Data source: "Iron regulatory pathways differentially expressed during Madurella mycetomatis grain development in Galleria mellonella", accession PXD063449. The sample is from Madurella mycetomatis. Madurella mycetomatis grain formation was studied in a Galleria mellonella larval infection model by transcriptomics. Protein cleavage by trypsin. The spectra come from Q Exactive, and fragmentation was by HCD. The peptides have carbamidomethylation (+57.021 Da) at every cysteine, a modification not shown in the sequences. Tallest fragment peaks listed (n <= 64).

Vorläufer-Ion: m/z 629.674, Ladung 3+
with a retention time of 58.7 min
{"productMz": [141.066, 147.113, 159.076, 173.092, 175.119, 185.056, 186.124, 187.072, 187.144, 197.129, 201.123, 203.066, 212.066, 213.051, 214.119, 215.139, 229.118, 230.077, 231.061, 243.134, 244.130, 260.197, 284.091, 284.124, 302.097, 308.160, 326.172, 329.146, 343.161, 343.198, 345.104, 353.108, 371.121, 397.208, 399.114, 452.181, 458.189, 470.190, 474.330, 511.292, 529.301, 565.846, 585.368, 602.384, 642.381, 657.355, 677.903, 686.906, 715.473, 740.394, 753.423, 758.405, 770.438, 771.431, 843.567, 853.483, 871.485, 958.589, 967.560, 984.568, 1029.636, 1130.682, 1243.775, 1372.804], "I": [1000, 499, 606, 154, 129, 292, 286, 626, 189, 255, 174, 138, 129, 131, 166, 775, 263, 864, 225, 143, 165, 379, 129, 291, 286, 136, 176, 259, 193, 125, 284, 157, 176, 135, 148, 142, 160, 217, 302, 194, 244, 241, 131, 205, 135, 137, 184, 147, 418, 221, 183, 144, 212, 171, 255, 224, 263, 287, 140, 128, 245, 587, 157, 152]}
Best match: ADDNVEITADKLQTLIK [0.99]
Calculated mass: 1885.9997 Da
Matched intensity: 44%
Bonds covered: 14 of 16
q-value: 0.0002
Species: Madurella mycetomatis
Precursor neutral mass: 1886.000 Da
Cleavage: one end was not made by the enzyme
Peak labels:
* 147.113 = y1
* 159.076 = a2
* 187.072 = b2
* 187.144 = y3^2
* 260.197 = y2
* 284.091 = b3-H2O
* 302.097 = b3
* 329.146 = DNV internal
* 343.161 = NVE internal
* 343.198 = LQT internal
* 345.104 = DDN internal
* 399.114 = b4-NH3
* 458.189 = DNVE internal
* 474.330 = y4
* 565.846 = y10^2
* 585.368 = y5-NH3
* 602.384 = y5
* 677.903 = y12-H2O^2
* 686.906 = y12^2
* 715.473 = y6
* 843.567 = y7
* 958.589 = y8
* 1029.636 = y9
* 1130.682 = y10
* 1243.775 = y11
* 1372.804 = y12